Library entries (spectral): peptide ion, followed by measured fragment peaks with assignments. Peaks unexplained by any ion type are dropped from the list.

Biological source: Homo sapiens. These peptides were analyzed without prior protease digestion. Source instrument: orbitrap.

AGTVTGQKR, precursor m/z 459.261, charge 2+
mz:72.082, rel_int:245, ion:Imm-V
mz:74.061, rel_int:155, ion:Imm-T
mz:84.045, rel_int:41, ion:Imm-Q-NH3
mz:101.072, rel_int:38, ion:a2+
mz:159.077, rel_int:105, ion:internal GT
mz:173.129, rel_int:133, ion:internal TV-CO
mz:175.120, rel_int:176, ion:y1+
mz:183.113, rel_int:40, ion:internal TV-H2O
mz:201.123, rel_int:96, ion:internal TV
mz:212.103, rel_int:119, ion:b3-H2O+
mz:311.172, rel_int:79, ion:b4-H2O+
mz:488.295, rel_int:312, ion:y4+
mz:589.342, rel_int:999, ion:y5+
mz:688.410, rel_int:428, ion:y6+
mz:771.450, rel_int:230, ion:y7-H2O+
mz:789.457, rel_int:195, ion:y7+
mz:828.471, rel_int:157, ion:y8-H2O+
mz:846.483, rel_int:269, ion:y8+
Estimated probability: 0.99

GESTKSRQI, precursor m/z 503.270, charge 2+
mz:84.081, rel_int:14, ion:Imm-K-NH3
mz:86.097, rel_int:29, ion:Imm-L/I
mz:159.077, rel_int:125, ion:a2+
mz:161.092, rel_int:13, ion:internal ST-CO
mz:187.072, rel_int:162, ion:b2+
mz:189.087, rel_int:13, ion:internal ST
mz:230.150, rel_int:21, ion:internal TK
mz:242.149, rel_int:14, ion:y2-H2O+
mz:256.093, rel_int:25, ion:b3-H2O+
mz:274.103, rel_int:24, ion:b3+
mz:357.140, rel_int:26, ion:b4-H2O+
mz:373.694, rel_int:14, ion:b7++
mz:416.263, rel_int:21, ion:y3+
mz:631.390, rel_int:184, ion:y5+
mz:732.436, rel_int:170, ion:y6+
mz:746.378, rel_int:16, ion:b7+
mz:801.451, rel_int:32, ion:y7-H2O+
mz:802.442, rel_int:18, ion:y7-NH3+
mz:819.469, rel_int:450, ion:y7+
mz:846.439, rel_int:27, ion:a8+
mz:874.435, rel_int:77, ion:b8+
mz:930.502, rel_int:44, ion:y8-H2O+
mz:948.517, rel_int:34, ion:y8+
mz:1005.534, rel_int:999, ion:p+
Estimated probability: 0.99

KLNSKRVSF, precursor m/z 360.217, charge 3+
mz:84.081, rel_int:999, ion:Imm-K-NH3
mz:120.081, rel_int:330, ion:Imm-F
mz:166.087, rel_int:146, ion:y1+
mz:225.160, rel_int:25, ion:b2-NH3+
mz:253.118, rel_int:47, ion:y2+
mz:355.720, rel_int:34, ion:b6-NH3++
mz:362.211, rel_int:34, ion:y6++
mz:410.722, rel_int:43, ion:y7-NH3++
mz:466.771, rel_int:48, ion:y8-H2O++
mz:508.288, rel_int:62, ion:y4+
mz:723.418, rel_int:127, ion:y6+
mz:837.452, rel_int:254, ion:y7+
mz:896.533, rel_int:64, ion:b8-NH3+
mz:950.545, rel_int:413, ion:y8+
Estimated probability: 0.99

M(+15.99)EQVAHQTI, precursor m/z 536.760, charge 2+
mz:84.045, rel_int:168, ion:Imm-E-H2O
mz:86.097, rel_int:674, ion:Imm-L/I
mz:101.072, rel_int:326, ion:Imm-Q
mz:110.072, rel_int:214, ion:Imm-H
mz:132.102, rel_int:208, ion:y1+
mz:233.150, rel_int:175, ion:y2+
mz:249.091, rel_int:392, ion:a2+
mz:277.086, rel_int:231, ion:b2+
mz:341.146, rel_int:148, ion:b3-CH4SO+
mz:405.143, rel_int:359, ion:b3+
mz:498.268, rel_int:222, ion:y4+
mz:504.760, rel_int:160, ion:p-CH4SO++
mz:569.307, rel_int:262, ion:y5+
mz:648.311, rel_int:173, ion:b6-CH4SO+
mz:668.375, rel_int:211, ion:y6+
mz:776.367, rel_int:389, ion:b7-CH4SO+
mz:779.407, rel_int:157, ion:y7-NH3+
mz:877.416, rel_int:336, ion:b8-CH4SO+
mz:908.461, rel_int:259, ion:y8-NH3+
mz:925.469, rel_int:999, ion:y8+
Estimated probability: 0.99